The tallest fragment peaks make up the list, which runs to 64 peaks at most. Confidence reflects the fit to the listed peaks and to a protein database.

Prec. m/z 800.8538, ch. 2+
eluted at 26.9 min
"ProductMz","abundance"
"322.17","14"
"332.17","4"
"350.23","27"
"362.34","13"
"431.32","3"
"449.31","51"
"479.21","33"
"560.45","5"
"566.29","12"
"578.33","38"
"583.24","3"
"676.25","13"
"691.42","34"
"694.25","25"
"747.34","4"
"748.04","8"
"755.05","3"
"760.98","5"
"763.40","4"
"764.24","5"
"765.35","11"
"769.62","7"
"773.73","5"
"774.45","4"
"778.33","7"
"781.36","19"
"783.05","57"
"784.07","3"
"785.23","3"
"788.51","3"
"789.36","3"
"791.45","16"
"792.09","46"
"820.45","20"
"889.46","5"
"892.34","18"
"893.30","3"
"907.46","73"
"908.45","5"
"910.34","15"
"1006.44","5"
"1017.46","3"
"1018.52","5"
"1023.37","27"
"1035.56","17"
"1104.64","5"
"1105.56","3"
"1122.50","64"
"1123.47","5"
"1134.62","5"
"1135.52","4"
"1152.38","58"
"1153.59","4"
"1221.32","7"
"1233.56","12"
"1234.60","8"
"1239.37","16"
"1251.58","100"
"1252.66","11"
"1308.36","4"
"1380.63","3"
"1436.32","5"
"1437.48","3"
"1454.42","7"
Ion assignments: 362.34: y3 +SQK | 449.31: y4 +S | 578.33: y5 +E | 691.42: y6 +L | 820.45: y7 +E | 907.46: y8 +S | 1035.56: y9 +Q | 1122.50: y10 +S | 1251.58: y11 +E | 1380.63: y12 +E | 350.23: b2 +(cam)-YE | 479.21: b3 +E | 566.29: b4 +S | 694.25: b5 +Q | 781.36: b6 +S | 910.34: b7 +E | 1023.37: b8 +L | 1152.38: b9 +E | 431.32: y4-H2O | 889.46: y8-H2O | 1017.46: y9-H2O | 1018.52: y9-NH3 | 1104.64: y10-H2O | 1233.56: y11-H2O | 332.17: b2-H2O | 676.25: b5-H2O | 763.40: b6-H2O | 764.24: b6-NH3 | 892.34: b7-H2O | 1006.44: b8-NH3 | 1134.62: b9-H2O | 322.17: a2 | 792.09: p-H2O(2+) | 908.45: y8+i | 1123.47: y10+i | 1252.66: y11+i
Matches:
1. (cam)-YEESQSELESSQK	0.85
Mods: carbamidomethylation on the N-terminus
Calculated monoisotopic mass: 1599.6900 Da
Share of listed intensity explained: 79%
Backbone bonds with an ion: 10 of 12
Precursor neutral mass: 1599.693 Da
Order taken from the database: S11-K13

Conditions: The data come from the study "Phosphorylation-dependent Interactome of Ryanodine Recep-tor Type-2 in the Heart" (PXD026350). The sample was obtained from Mus musculus. Experimental condition: material: heart ventricle lysate; treatment: anti-RyR2 antibody. The digesting enzyme was trypsin. Instrument = LTQ Orbitrap Discovery; fragmentation = CID. The fragment scans are low resolution (about ±0.5 m/z).